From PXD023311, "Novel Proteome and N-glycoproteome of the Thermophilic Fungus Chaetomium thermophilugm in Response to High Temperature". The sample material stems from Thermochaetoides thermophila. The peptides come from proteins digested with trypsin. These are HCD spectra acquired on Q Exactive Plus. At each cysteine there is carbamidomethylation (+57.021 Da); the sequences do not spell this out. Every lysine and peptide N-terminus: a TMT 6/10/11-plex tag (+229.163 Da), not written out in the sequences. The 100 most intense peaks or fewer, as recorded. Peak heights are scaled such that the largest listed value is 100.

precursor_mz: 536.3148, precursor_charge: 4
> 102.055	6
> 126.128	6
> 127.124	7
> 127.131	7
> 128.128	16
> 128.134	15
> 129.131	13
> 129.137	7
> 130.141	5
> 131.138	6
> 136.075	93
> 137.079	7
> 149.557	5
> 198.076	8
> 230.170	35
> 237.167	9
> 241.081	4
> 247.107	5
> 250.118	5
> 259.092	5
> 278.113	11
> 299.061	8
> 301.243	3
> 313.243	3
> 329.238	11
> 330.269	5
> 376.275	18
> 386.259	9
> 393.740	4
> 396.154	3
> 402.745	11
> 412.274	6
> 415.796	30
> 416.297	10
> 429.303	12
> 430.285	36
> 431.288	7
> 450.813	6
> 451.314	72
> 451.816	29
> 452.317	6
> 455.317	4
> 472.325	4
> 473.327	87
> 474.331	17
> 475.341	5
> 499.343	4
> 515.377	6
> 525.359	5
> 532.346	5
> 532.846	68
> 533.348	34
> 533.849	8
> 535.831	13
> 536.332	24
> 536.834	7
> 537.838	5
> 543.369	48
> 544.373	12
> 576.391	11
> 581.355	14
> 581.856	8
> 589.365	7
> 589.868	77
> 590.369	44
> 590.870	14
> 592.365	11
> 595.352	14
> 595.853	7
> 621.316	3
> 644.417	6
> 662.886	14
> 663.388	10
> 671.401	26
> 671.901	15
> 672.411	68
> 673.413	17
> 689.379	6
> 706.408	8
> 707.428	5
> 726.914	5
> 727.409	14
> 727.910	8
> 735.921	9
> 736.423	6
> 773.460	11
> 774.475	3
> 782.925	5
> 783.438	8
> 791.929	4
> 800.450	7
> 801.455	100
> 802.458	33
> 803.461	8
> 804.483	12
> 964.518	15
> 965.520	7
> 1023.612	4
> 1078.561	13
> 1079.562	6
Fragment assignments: 801.455 -> b5, 136.075 -> imm Y, 473.327 -> y2, 589.868 -> y6++, 451.314 -> y4++, 672.411 -> b4, 532.846 -> y5++, 543.369 -> b3, 590.369 -> y6++ M+1, 430.285 -> b2, 230.170 -> intact tag, 533.348 -> y5++ M+1, 802.458 -> b5 M+1, 415.796 -> y3++, 451.816 -> y4++ M+1, 671.401 -> y7++, 376.275 -> y1, 673.413 -> b4 M+1, 474.331 -> y2 M+1, 128.128 -> tag reporter, 671.901 -> y7++ M+1, 128.134 -> tag reporter, 964.518 -> b6, 662.886 -> y7-NH3++, 581.355 -> y6-NH3++, 727.409 -> y8-NH3++, 590.870 -> y6++ M+2, 1078.561 -> b7, 129.131 -> tag reporter, 544.373 -> b3 M+1, 429.303 -> AK internal, 773.460 -> a5, 592.365 -> YAK internal, 329.238 -> b1, 278.113 -> YN internal, 416.297 -> y3++ M+1, 663.388 -> y7-NH3++ M+1, 237.167 -> y2++, 735.921 -> y8++, 533.849 -> y5++ M+2, 581.856 -> y6-NH3++ M+1, 727.910 -> y8-NH3++ M+1, 803.461 -> b5 M+2, 706.408 -> NYAK internal, 783.438 -> b5-H2O, 137.079 -> imm Y M+1, 965.520 -> b6 M+1, 129.137 -> tag reporter, 127.124 -> tag reporter, 127.131 -> tag reporter, 431.288 -> b2 M+1, 126.128 -> tag reporter, 736.423 -> y8++ M+1, 515.377 -> a3, 452.317 -> y4++ M+2, 412.274 -> b2-H2O, 1079.562 -> b7 M+1, 131.138 -> tag reporter, 102.055 -> imm E, 644.417 -> a4, 250.118 -> YN-CO internal, 726.914 -> y8-H2O++, 525.359 -> b3-H2O, 130.141 -> tag reporter, 259.092 -> EE internal, 455.317 -> y2-H2O, 241.081 -> EE-H2O internal, 791.929 -> y9-NH3++, 301.243 -> a1
Rank 1: VTIEEYNYAKPK
Probability correct: 0.99
Alternatives: nothing close
Mods: only the fixed ones
Calculated mass: 2141.2341 Da
Precursor mass error: -1.9 ppm
Protein match: N-acetylmuramoyl-L-alanine amidase (CTHT_0004320, G0RZV3)
Protein positions: 207-218
Taxon: Chaetomium thermophilum
Observed mass: 2141.230 Da
Order taken from the database: none